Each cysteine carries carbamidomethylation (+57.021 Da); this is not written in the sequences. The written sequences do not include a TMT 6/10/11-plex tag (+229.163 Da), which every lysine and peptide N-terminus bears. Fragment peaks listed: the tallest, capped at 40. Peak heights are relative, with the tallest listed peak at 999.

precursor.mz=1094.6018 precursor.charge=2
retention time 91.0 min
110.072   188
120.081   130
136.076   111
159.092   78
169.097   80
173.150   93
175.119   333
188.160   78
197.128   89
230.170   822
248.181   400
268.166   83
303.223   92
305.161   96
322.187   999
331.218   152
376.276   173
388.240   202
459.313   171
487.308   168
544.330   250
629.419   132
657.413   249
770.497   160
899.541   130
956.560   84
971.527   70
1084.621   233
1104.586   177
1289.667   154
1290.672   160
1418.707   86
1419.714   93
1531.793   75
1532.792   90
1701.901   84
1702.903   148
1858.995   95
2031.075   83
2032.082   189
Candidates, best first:
1) TGVGLLEGQPVALGVMDFR 0.99
Modifications: only the fixed ones; Monoisotopic mass: 2187.1925 Da; Mass error: -1.6 ppm; Matched intensity: 78%; Cleavages seen: 11 of 18; Protein's organism: Synechococcus elongatus; Observed mass: 2187.189 Da; Stretches of unproven order: P10-D17
Peak labels: 120.08 -> imm F | 175.12 -> y1 | 197.13 -> internal PV | 230.17 -> whole tag | 268.17 -> internal PVA | 303.22 -> a1 | 305.16 -> y2-NH3 | 322.19 -> y2 | 331.22 -> b1 | 388.24 -> b2 | 459.31 -> a3 | 487.31 -> b3 | 544.33 -> b4 | 629.42 -> a5 | 657.41 -> b5 | 770.50 -> b6 | 899.54 -> b7 | 956.56 -> b8 | 1084.62 -> b9 | 1104.59 -> y10 | 1289.67 -> y12 | 1290.67 -> y12 isotope | 1418.71 -> y13 | 1419.71 -> y13 isotope | 1531.79 -> y14 | 1532.79 -> y14 isotope | 1701.90 -> y16 | 1702.90 -> y16 isotope

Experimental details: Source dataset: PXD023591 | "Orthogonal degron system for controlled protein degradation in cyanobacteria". Sample: Synechococcus elongatus PCC 7942 = FACHB-805. Recorded for this sample: strain: PCC 7942; method: TMT labelling, nanoLC-MS/MS Q Exactive HF-X, HCD DDA; mixed conditions: uninduced, 2 h induced, 4 h induced degron system (3 replicates each). The digest was prepared with trypsin.